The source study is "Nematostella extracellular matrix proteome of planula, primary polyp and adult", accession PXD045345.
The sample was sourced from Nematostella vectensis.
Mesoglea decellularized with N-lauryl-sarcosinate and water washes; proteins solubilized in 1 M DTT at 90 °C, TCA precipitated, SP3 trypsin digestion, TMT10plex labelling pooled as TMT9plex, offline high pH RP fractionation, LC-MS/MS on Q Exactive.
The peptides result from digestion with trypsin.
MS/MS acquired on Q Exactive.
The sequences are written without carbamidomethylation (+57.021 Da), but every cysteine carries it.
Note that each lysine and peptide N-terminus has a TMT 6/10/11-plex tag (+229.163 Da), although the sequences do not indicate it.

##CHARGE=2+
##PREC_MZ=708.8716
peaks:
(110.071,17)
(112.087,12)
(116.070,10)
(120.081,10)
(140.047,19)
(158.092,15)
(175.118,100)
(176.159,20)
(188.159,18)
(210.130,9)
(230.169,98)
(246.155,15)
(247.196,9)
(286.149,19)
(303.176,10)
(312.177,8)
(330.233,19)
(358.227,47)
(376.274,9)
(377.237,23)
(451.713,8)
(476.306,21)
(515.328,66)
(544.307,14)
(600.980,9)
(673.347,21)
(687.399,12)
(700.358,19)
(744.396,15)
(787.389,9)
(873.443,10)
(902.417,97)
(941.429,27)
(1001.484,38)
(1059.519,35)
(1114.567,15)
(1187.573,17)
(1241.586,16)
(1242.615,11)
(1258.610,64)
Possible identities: {"QWENDVIQR": "90%"}
Elemental formula: C59[13C]4H98N17[15N]O19 | Calculated mass: 1415.7360 Da | Intensity explained: 65% | Protein: AAA+ ATPase domain-containing protein (NEMVEDRAFT_v1g245829, A7SK91) | Location: 3210-3218 | Species: Nematostella vectensis | Precursor neutral mass: 1415.729 Da
Ion assignments: 175.118 y1, 303.176 y2, 515.328 y4, 744.396 y6, 873.443 y7, 1059.519 y8, 358.227 b1, 544.307 b2, 673.347 b3, 787.389 b4, 902.417 b5, 1001.484 b6, 1114.567 b7, 158.092 y1-NH3, 286.149 y2-NH3, 330.233 a1, 700.358 parent-NH3^2, 112.087 R-NH3 immonium, 230.169 tag ion